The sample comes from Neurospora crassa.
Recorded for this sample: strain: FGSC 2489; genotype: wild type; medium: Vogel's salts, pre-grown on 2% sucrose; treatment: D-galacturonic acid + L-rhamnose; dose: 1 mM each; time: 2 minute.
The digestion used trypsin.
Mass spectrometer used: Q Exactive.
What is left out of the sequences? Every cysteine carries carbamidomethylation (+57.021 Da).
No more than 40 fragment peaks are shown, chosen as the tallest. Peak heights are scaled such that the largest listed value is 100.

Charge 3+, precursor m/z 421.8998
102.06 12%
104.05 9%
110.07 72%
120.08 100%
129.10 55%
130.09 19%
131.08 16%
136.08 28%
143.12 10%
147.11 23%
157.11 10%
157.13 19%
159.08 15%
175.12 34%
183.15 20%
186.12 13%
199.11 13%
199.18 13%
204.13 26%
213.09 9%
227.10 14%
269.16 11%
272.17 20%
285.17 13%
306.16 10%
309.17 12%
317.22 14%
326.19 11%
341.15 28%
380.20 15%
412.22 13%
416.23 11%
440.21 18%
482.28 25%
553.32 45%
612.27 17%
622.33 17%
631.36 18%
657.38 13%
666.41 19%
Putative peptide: no confident match